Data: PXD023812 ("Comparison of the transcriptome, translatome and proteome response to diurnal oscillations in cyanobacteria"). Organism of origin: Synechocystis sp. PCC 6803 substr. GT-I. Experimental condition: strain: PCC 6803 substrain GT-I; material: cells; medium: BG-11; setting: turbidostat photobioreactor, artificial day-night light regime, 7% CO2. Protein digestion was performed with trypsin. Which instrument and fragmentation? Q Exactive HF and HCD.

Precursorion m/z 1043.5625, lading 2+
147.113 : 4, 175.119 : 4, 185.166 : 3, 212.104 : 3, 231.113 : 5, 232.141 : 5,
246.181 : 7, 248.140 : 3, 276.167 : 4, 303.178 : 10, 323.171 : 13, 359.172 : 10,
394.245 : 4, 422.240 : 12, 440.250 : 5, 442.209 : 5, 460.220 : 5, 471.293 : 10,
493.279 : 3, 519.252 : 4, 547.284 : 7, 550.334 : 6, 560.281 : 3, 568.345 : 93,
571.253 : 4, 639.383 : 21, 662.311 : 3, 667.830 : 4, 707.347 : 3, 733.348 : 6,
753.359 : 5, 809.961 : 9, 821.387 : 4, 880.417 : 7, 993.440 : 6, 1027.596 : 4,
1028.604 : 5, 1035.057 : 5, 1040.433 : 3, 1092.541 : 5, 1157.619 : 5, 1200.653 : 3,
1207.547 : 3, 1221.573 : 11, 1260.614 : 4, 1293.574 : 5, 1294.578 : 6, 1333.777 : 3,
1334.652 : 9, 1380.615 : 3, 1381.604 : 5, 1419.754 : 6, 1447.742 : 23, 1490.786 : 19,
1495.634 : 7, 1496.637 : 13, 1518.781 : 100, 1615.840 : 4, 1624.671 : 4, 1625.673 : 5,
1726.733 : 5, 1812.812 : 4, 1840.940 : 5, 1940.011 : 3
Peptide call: [Gln->pyro-Glu]-QNLEERPIEELIAPPQVK (prob. 0.99)
Error: -0.1 ppm
Cleavages seen: 10 of 17
Stretches of unproven order: Q1-E4, E5-R6, P7-E9, P15-Q16
Identified fragments:
147.113  y_1 +K
246.181  y_2 +V
471.293  y_4 +PQ
568.345  y_5 +P
639.383  y_6 +A
1333.777  y_12
809.961  y_14++ +ER
753.359  b_6
1092.541  b_9 +PIE
1221.573  b_10 +E
1334.652  b_11 +L
667.830  b_11++
1447.742  b_12 +I
1518.781  b_13 +A
1615.840  b_14 +P
1840.940  b_16 +PQ
1940.011  b_17 +V
1419.754  a_12
1490.786  a_13
1035.057  precursor-NH3++
323.171  internal-PPQ
422.240  internal-PPQV